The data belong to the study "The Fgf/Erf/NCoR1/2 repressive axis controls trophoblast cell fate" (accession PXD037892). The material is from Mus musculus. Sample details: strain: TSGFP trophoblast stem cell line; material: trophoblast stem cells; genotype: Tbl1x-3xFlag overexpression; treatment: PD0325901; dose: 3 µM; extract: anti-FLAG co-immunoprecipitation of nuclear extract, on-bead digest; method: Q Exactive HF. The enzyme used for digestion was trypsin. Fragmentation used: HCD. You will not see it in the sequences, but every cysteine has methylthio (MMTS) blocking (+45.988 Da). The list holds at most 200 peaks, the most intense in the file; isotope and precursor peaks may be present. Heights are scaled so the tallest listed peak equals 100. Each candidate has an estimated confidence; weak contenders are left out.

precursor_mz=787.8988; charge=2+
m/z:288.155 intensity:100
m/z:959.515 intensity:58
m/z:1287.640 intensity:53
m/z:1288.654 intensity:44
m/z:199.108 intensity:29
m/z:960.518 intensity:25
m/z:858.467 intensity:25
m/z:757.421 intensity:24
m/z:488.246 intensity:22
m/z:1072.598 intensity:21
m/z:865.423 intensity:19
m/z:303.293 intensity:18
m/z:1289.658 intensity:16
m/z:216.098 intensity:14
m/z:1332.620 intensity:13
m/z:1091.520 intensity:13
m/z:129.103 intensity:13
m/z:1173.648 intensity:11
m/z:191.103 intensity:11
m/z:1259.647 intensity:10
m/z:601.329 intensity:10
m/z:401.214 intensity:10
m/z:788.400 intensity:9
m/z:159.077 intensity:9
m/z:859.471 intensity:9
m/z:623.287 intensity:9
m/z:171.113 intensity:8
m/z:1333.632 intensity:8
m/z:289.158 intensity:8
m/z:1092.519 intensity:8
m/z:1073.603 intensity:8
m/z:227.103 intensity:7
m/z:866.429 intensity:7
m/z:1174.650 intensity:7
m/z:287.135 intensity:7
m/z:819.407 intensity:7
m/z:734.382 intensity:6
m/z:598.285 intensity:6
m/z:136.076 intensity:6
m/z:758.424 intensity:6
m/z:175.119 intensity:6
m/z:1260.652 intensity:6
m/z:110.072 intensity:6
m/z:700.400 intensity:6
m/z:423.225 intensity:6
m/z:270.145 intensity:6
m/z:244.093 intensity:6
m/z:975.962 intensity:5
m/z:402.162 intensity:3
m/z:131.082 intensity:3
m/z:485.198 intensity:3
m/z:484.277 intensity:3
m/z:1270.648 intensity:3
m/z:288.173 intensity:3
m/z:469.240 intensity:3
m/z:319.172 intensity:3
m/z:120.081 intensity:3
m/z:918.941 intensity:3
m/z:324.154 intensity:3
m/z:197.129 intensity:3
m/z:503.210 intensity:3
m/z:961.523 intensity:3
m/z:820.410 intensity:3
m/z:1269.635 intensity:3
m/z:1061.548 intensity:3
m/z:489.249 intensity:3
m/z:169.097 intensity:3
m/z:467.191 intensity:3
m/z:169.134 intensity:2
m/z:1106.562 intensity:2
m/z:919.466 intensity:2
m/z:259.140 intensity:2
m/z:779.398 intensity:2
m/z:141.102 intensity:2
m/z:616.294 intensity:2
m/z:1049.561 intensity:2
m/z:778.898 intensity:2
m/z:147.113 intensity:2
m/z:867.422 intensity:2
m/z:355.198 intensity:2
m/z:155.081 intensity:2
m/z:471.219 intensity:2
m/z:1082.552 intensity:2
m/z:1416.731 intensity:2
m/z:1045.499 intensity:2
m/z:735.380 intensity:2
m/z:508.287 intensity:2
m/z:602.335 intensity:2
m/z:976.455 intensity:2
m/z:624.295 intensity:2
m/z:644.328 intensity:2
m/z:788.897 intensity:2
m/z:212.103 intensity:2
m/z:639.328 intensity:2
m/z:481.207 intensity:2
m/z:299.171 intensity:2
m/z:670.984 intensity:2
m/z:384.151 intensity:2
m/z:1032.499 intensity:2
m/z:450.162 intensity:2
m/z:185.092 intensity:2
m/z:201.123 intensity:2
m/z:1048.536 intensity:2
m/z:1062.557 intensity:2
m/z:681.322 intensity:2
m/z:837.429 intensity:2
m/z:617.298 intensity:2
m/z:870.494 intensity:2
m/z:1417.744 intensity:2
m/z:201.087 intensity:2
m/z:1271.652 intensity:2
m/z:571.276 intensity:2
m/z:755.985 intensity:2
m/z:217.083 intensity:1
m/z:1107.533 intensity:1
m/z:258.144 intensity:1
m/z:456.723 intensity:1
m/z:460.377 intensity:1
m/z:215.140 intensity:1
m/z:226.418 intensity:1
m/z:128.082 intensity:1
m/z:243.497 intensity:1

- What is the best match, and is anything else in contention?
  SAGADTLTTGVISPER
Probability correct: 90%

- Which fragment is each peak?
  [(131.082, "a2"), (159.077, "b2"), (175.119, "y1"), (216.098, "b3"), (244.093, "internal GAD"), (258.144, "internal TGV"), (259.140, "a4"), (287.135, "b4"), (384.151, "b5-H2O"), (401.214, "y3"), (402.162, "b5"), (471.219, "y4-NH3"), (485.198, "b6-H2O"), (488.246, "y4"), (489.249, "y4 M+1"), (503.210, "b6"), (598.285, "b7-H2O"), (601.329, "y5"), (602.335, "y5 M+1"), (616.294, "b7"), (617.298, "b7 M+1"), (700.400, "y6"), (757.421, "y7"), (758.424, "y7 M+1"), (778.898, "precursor-H2O^2+"), (779.398, "precursor-NH3^2+"), (858.467, "y8"), (859.471, "y8 M+1"), (959.515, "y9"), (960.518, "y9 M+1"), (961.523, "y9 M+2"), (1072.598, "y10"), (1073.603, "y10 M+1"), (1173.648, "y11"), (1174.650, "y11 M+1"), (1416.731, "y14"), (1417.744, "y14 M+1")]

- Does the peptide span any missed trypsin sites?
  No, none.